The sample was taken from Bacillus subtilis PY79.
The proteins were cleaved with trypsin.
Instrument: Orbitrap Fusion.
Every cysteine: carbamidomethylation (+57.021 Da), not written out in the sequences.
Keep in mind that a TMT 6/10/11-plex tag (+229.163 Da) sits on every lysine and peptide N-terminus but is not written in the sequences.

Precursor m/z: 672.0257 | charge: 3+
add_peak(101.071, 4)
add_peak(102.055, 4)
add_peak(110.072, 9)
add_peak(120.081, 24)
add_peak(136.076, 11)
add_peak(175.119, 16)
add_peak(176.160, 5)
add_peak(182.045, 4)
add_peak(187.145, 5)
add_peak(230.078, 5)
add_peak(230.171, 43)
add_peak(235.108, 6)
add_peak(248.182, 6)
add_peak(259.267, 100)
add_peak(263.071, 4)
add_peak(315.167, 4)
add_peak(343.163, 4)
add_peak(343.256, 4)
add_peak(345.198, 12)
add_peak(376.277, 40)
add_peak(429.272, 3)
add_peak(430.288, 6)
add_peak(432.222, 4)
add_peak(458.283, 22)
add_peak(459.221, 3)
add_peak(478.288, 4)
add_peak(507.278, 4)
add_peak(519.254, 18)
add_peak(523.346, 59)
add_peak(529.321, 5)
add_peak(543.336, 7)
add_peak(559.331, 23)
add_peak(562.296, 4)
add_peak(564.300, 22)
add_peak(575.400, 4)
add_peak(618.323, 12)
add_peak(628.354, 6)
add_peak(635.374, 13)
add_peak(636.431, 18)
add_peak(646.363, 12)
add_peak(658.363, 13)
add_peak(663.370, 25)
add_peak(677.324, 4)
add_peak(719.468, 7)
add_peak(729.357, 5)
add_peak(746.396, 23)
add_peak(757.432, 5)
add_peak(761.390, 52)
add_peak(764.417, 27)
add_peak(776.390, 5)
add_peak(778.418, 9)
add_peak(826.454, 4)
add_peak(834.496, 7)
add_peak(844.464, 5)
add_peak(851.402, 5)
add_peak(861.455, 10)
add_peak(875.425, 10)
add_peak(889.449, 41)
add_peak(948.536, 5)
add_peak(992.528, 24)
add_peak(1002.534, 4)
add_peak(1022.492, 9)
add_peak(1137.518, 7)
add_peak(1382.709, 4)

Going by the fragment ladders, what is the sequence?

The precursor at m/z 672.0257, charge 3+, has a neutral mass of 2013.055 Da.

Here is the y series, read from the C-terminus and starting from water plus a proton (19.018):
y1 376.277: +357.259 = K(+229.16)
y2 523.346: +147.069 = F
y3 636.431: +113.085 = L/I
The last y ion falls 1377.63 short of MH+, which corresponds to an unresolved gap

Beginning at a proton (1.007), read the b ions from the N-terminus:
b1 345.198: +344.191 = D with the terminal +229.16
b2 458.283: +113.085 = L/I
b3 559.331: +101.048 = T
b4 646.363: +87.032 = S
b5 761.390: +115.027 = D
b6 889.449: +128.059 = Q
b7 1002.534: +113.085 = L/I

Joining the ladders at b 1002.534 and y 636.431: 376.10 = an unresolved gap

These singly charged ions give only part of the sequence: DLTSDQL{376.10}LFK. Each L may be isoleucine.

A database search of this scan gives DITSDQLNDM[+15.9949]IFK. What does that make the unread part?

376.10: NDM[+15.9949], 376.105 by calculation
Calculated mass 2013.049 Da; observed 2013.055 Da.

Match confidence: almost certain, 99%
Annotated peaks: {"imm(Q)": 101.071, "imm(F)": 120.081, "tag ion": 230.171, "int LND": 343.163, "b1": 345.198, "y1": 376.277, "a2": 430.288, "b2": 458.283, "y2": 523.346, "b3": 559.331, "b4-H2O": 628.354, "y3": 636.431, "b4": 646.363, "y4-CH4SO": 719.468, "b5": 761.390, "y5-CH4SO": 834.496, "a6": 861.455, "b6": 889.449, "y6-CH4SO": 948.536, "b7": 1002.534}
Likely co-fragmented peptide: GYGGVTIDFEQVSAADR [z=3] - y1 175.119, y4 432.222, b3 507.278, y5 519.254, b4 564.300, y6 618.323, b5 663.370, b6 764.417, y8 875.425, b8 992.528, y9 1022.492, y10 1137.518